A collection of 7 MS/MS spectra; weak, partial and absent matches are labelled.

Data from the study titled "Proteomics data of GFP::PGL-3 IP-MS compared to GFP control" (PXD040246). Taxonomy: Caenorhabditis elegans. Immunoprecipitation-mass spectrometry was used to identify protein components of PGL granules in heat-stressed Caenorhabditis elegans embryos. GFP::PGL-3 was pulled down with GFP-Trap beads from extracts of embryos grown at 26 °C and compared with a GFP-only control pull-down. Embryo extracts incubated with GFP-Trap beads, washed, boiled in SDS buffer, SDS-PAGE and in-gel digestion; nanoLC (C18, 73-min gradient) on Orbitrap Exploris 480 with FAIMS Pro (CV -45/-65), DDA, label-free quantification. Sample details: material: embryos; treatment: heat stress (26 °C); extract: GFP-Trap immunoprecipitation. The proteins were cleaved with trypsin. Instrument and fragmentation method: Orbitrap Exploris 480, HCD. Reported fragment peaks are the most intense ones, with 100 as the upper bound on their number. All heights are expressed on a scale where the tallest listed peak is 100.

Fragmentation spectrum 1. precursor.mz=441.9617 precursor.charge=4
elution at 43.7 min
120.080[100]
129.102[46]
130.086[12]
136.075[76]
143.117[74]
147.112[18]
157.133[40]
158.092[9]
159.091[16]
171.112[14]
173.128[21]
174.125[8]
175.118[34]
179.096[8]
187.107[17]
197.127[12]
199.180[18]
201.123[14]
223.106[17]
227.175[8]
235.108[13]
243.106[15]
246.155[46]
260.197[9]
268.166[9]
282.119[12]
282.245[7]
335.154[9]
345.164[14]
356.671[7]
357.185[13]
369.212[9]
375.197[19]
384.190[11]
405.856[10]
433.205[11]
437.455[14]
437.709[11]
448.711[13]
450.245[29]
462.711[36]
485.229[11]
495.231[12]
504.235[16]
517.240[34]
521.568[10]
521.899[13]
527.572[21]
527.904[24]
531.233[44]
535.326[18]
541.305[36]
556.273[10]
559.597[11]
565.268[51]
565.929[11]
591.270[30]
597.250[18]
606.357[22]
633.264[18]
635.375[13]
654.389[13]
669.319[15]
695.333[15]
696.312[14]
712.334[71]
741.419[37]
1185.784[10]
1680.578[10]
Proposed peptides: {"ALTTIWAEHLSEEAR with a calcium ion in place of two protons (+37.947 Da) (unlocalised)": 0.90}
Identified fragments:
| m/z | ion |
|---|---|
| 157.13 | a2 |
| 158.09 | y1-NH3 |
| 159.09 | immonium W |
| 175.12 | y1 |
| 179.10 | y3-H2O++ |
| 246.16 | y2 |
| 268.17 | b3-H2O |
| 357.19 | y3-H2O |
| 369.21 | b4-H2O |
| 375.20 | y3 |
| 437.46 | prec-H2O++++ |
| 437.71 | prec-NH3++++ |
| 504.24 | y4 |
| 527.57 | y13+++ |
| 527.90 | y13+++ isotope |
| 531.23 | b9++ |
| 565.27 | y14+++ |
| 591.27 | y5 |
| 633.26 | y10++ |

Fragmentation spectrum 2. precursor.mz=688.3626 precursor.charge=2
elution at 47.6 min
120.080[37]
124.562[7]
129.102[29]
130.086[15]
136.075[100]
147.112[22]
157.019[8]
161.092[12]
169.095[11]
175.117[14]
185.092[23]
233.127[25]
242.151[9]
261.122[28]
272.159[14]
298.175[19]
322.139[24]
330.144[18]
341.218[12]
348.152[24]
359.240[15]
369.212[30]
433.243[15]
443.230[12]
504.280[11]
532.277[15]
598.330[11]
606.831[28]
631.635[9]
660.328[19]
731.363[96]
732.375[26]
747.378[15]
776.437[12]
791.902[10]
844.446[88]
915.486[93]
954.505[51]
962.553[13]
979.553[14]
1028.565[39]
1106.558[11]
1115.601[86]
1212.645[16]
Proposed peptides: {"YPSLAIAED[Carbamidomethyl]IAR": 0.35, "YPSLAIAE[Carbamidomethyl]DIAR": 0.35}
Positional isomers that this scan does not fully resolve.
Identified fragments (best match):
| m/z | ion |
|---|---|
| 136.08 | immonium Y |
| 175.12 | y1 |
| 185.09 | internal-PS |
| 233.13 | a2 |
| 261.12 | b2 |
| 272.16 | internal-SLA |
| 298.18 | internal-PSL |
| 330.14 | b3-H2O |
| 348.15 | b3 |
| 359.24 | y3 |
| 369.21 | internal-PSLA |
| 443.23 | b4-H2O |
| 504.28 | a5 |
| 532.28 | b5 |
| 606.83 | y11++ |
| 660.33 | y5 |
| 731.36 | y6 |
| 844.45 | y7 |
| 915.49 | y8 |
| 1028.57 | y9 |
| 1115.60 | y10 |
| 1212.65 | y11 |

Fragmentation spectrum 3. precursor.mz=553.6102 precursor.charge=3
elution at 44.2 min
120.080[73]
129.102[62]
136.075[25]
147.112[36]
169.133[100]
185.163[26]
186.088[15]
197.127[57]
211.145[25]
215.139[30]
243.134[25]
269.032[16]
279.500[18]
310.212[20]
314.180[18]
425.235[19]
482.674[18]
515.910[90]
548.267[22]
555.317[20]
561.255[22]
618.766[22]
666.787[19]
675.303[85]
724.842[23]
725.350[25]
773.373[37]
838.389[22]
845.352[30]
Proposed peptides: {"IPVLDYIC[Carbamidomethyl]HAN[Deamidated]SQK": 0.75, "IPVLDYIC[Carbamidomethyl]HANSQ[Deamidated]K": 0.20}
Positional isomers that this scan does not fully resolve.
Identified fragments (best match):
| m/z | ion |
|---|---|
| 129.10 | y1-H2O |
| 136.08 | immonium Y |
| 147.11 | y1 |
| 211.15 | b2 |
| 310.21 | b3 |
| 425.24 | internal-PVLD |
| 548.27 | y5 |
| 561.26 | y9++ |
| 618.77 | y10++ |
| 666.79 | y11-NH3++ |
| 675.30 | y11++ |
| 724.84 | y12++ |
| 725.35 | y12++ isotope |
| 773.37 | y13++ |
| 845.35 | y7 |

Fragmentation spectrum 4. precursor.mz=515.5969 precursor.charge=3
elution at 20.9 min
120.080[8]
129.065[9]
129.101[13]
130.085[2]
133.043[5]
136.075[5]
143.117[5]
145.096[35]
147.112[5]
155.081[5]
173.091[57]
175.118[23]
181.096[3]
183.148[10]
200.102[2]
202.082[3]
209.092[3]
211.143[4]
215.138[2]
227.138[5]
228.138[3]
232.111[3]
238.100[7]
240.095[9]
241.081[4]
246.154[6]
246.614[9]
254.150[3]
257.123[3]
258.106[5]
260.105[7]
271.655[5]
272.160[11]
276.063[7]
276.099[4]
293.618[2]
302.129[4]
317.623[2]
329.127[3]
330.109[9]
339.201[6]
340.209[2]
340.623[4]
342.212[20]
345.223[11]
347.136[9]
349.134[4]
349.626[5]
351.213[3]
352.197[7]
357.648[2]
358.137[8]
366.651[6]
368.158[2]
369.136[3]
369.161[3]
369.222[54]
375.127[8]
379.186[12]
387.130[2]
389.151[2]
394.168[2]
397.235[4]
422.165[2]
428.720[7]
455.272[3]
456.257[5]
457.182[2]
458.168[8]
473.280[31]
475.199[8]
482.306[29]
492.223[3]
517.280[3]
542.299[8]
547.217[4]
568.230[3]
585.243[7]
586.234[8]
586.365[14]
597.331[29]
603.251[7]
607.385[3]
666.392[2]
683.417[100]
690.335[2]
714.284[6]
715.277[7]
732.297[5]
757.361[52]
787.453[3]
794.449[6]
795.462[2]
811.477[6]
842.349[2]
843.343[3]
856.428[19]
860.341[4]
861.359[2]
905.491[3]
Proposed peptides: {"QAM[Oxidation]QQEQPLQVAR at M+2": 0.99}
Modifications: oxidation on M3 | Chemical formula: C63H107N21O22S | Calculated mass: 1541.7620 Da | Explained intensity: 34% | Residues the ladder does not order: Q1-A2
Identified fragments:
| m/z | ion |
|---|---|
| 175.12 | y1 |
| 200.10 | b2 |
| 246.15 | y2 |
| 329.13 | b3-H2O |
| 330.11 | b3-NH3 |
| 339.20 | internal-QPL |
| 342.21 | y6++ |
| 345.22 | y3 |
| 347.14 | b3 |
| 455.27 | y4-H2O |
| 456.26 | y4-NH3 |
| 457.18 | b4-H2O |
| 458.17 | b4-NH3 |
| 473.28 | y4 |
| 475.20 | b4 |
| 585.24 | b5-H2O |
| 586.37 | y5 |
| 603.25 | b5 |
| 666.39 | y6-NH3 |
| 683.42 | y6 |
| 714.28 | b6-H2O |
| 732.30 | b6 |
| 794.45 | y7-NH3 |
| 811.48 | y7 |
| 842.35 | b7-H2O |

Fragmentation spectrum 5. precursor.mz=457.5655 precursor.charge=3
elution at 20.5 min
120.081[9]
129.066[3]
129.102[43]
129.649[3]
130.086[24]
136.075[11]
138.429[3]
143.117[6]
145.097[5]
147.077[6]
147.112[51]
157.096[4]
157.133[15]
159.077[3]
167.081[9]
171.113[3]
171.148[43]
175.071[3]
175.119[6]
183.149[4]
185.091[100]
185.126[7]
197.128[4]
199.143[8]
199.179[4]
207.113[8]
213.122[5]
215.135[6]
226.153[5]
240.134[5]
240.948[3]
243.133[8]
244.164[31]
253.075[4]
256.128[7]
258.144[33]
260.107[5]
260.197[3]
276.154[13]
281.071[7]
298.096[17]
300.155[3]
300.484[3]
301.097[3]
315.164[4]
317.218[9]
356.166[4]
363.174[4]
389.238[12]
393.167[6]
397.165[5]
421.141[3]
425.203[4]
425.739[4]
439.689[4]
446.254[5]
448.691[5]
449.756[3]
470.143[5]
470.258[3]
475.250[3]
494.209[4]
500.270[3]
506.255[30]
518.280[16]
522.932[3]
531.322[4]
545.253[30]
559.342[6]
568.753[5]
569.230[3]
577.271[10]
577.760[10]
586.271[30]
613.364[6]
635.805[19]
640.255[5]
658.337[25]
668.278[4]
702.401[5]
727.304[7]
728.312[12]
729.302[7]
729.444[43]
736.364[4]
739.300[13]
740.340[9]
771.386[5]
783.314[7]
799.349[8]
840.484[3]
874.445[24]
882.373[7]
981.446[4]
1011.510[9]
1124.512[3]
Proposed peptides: {"VVC[Carbamidomethyl]HGDAIEIEK at M+1": 0.99}
Modifications: carbamidomethylation on C3 | Chemical formula: C58H96N16O20S | Calculated mass: 1368.6708 Da | Explained intensity: 40% | Residues the ladder does not order: G5-D6, A7-I8
Identified fragments:
| m/z | ion |
|---|---|
| 129.10 | y1-H2O |
| 130.09 | y1-NH3 |
| 147.11 | y1 |
| 171.15 | a2 |
| 199.14 | b2 |
| 258.14 | y2-H2O |
| 276.15 | y2 |
| 300.16 | internal-DAI |
| 389.24 | y3 |
| 397.17 | internal-VC[Carbamidomethyl]H |
| 470.14 | internal-C[Carbamidomethyl]HGD |
| 500.27 | y4-H2O |
| 506.26 | y9++ |
| 518.28 | y4 |
| 577.27 | y10-H2O++ |
| 577.76 | y10-NH3++ |
| 586.27 | y10++ |
| 635.81 | y11++ |
| 668.28 | b6 |
| 702.40 | y6 |
| 874.45 | y8 |
| 981.45 | b9 |
| 1011.51 | y9 |

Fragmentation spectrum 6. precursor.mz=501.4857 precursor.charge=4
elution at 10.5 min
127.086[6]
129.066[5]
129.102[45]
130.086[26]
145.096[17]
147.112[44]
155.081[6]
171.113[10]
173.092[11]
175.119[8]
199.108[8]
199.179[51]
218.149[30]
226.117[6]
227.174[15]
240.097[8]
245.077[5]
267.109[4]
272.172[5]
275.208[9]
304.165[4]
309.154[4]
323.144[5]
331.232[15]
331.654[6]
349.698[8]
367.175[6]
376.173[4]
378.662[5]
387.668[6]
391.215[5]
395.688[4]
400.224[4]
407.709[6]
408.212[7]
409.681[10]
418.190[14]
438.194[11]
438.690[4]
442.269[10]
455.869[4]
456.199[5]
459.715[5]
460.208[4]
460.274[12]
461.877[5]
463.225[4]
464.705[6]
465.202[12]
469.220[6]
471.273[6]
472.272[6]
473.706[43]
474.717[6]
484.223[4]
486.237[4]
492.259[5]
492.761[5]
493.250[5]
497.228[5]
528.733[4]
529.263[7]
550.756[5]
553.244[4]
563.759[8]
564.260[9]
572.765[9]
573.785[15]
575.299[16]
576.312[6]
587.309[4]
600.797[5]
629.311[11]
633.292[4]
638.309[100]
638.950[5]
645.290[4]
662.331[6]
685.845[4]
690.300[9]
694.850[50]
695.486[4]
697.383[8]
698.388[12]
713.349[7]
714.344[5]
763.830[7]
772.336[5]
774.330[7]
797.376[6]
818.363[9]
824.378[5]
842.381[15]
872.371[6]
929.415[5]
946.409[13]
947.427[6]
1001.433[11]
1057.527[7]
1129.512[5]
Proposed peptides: {"ATEHNHQQPTQS[Dehydrated]SDELAK": 0.75, "ATEHNHQQPTQSS[Dehydrated]DELAK": 0.05}
Positional isomers that this scan does not fully resolve.
Identified fragments (best match):
| m/z | ion |
|---|---|
| 129.10 | y1-H2O |
| 130.09 | y1-NH3 |
| 145.10 | a2 |
| 147.11 | y1 |
| 155.08 | b2-H2O |
| 173.09 | b2 |
| 218.15 | y2 |
| 331.23 | y3 |
| 409.68 | b7++ |
| 442.27 | y4-H2O |
| 460.27 | y4 |
| 464.71 | b8-H2O++ |
| 465.20 | b8-NH3++ |
| 473.71 | b8++ |
| 497.23 | prec-NH3++++ |
| 529.26 | y10++ |
| 553.24 | b5 |
| 563.76 | b10-H2O++ |
| 564.26 | b10-H2O++ isotope |
| 572.77 | b10++ |
| 575.30 | y5 |
| 662.33 | y6 |
| 690.30 | b6 |
| 713.35 | y7-H2O |
| 714.34 | y7-NH3 |
| 763.83 | b14-NH3++ |
| 772.34 | b14++ |
| 818.36 | b7 |
| 842.38 | y8-NH3 |
| 946.41 | b8 |
| 1057.53 | y10 |

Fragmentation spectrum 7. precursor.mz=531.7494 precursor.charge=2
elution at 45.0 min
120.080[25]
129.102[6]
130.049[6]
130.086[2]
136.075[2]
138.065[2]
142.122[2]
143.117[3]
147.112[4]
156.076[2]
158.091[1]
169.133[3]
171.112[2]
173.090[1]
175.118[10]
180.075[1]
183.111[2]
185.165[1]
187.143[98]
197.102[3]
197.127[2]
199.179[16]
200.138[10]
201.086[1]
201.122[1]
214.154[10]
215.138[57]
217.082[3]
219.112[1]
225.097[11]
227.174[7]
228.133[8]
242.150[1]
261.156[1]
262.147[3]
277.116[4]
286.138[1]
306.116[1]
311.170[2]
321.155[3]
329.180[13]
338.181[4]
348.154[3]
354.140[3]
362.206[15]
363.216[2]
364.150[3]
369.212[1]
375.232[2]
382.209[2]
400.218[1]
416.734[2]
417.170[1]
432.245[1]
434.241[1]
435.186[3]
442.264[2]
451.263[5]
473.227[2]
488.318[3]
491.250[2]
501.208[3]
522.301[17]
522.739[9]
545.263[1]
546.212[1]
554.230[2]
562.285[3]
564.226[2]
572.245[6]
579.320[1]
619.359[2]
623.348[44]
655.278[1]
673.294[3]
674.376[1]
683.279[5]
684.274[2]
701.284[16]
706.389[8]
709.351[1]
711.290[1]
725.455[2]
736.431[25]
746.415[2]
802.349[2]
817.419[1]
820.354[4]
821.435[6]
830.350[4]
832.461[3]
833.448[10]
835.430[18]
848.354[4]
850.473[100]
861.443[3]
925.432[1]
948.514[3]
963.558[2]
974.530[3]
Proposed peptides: {"HSEFAEFLT[Dehydrated]": 0.90}
Modifications: dehydration on T9 | Chemical formula: C50H67N11O15 | Calculated mass: 1061.4818 Da | Mass error: +2.3 ppm | Explained intensity: 26% | Residues the ladder does not order: L8-T9
Identified fragments:
| m/z | ion |
|---|---|
| 120.08 | immonium F |
| 197.10 | a2 |
| 197.13 | y2-H2O |
| 215.14 | y2 |
| 225.10 | b2 |
| 348.15 | internal-EFA |
| 354.14 | b3 |
| 362.21 | y3 |
| 364.15 | internal-SEF |
| 435.19 | internal-SEFA |
| 491.25 | y4 |
| 501.21 | b4 |
| 522.74 | prec-H2O++ |
| 554.23 | b5-H2O |
| 562.29 | y5 |
| 572.25 | b5 |
| 673.29 | a6 |
| 683.28 | b6-H2O |
| 701.28 | b6 |
| 709.35 | y6 |
| 820.35 | a7 |
| 830.35 | b7-H2O |
| 848.35 | b7 |
| 925.43 | y8 |